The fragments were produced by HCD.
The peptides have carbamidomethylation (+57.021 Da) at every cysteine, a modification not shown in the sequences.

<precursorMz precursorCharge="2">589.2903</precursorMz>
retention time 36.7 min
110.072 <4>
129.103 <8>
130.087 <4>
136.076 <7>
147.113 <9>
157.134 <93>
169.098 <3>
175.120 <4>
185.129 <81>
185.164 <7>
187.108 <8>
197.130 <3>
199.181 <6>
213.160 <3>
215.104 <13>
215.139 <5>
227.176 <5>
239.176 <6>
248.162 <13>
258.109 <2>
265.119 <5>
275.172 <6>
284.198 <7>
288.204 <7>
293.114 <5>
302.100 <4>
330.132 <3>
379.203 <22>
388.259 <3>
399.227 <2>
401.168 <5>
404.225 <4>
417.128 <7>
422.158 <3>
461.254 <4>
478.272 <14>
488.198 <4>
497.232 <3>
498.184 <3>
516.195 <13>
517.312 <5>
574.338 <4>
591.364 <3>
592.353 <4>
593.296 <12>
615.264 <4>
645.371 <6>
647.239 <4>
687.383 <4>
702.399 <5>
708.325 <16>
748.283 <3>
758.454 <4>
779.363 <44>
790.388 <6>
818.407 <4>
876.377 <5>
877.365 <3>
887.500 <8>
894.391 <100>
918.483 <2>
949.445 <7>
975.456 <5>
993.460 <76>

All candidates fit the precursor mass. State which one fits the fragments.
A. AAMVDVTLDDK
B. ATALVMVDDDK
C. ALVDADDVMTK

Option C. Match counts for b and y ions: 1 for A, 1 for B and 13 for C.

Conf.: almost certain
Labelled peaks:
129.103: y_1-H2O
130.087: y_1-NH3
147.113: y_1
157.134: a_2
185.129: b_2
185.164: int(LV-CO)
187.108: int(VD-CO)
213.160: int(LV)
215.104: int(VD)
248.162: y_2
284.198: b_3
302.100: int(DAD)
330.132: int(DDV)
379.203: y_3
399.227: b_4
401.168: int(VDAD)
417.128: int(DADD)
478.272: y_4
497.232: y_9++
593.296: y_5
708.325: y_6
779.363: y_7
876.377: y_8-H2O
877.365: y_8-NH3
894.391: y_8
975.456: y_9-H2O
993.460: y_9